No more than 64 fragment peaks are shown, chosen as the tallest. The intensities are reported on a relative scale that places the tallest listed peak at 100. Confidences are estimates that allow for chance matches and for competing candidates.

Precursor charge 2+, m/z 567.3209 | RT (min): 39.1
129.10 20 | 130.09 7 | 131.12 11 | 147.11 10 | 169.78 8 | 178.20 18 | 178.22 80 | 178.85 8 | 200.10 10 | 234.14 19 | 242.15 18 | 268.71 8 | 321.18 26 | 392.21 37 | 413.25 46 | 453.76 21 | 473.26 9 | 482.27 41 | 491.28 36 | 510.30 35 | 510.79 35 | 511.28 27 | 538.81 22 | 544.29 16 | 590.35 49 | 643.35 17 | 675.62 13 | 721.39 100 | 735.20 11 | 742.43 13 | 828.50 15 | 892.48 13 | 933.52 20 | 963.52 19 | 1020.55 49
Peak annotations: y7 (721.39); y6 (590.35); y9 (1020.55); b3 (413.25); y8++ (482.27); y4 (392.21); y5 (491.28); y3 (321.18); y1-H2O (129.10); y2 (234.14); b5 (643.35); b4 (544.29); b6 (742.43); y1 (147.11); y8-H2O++ (473.26); y1-NH3 (130.09)
Peptide: LGK[GG]MVVASSK
Estimated confidence: 0.99
Monoisotopic mass: 1132.6274 Da
Error: -0.2 ppm
Matched intensity: 56%
Protein match: C-1-tetrahydrofolate synthase, cytoplasmic (MTHFD1, P11586)
Location: 586-595
Taxon: Homo sapiens
Observed mass: 1132.627 Da

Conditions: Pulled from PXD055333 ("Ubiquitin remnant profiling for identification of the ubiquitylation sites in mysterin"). Sample from Homo sapiens. Recorded for this sample: strain: HEK293T; material: cells; genotype: mysterin RZ finger mutant (H4509A) overexpression; extract: K-ε-GG ubiquitin remnant peptide enrichment. The proteins were cleaved with trypsin. Instrument = Orbitrap Fusion Lumos; fragmentation = HCD.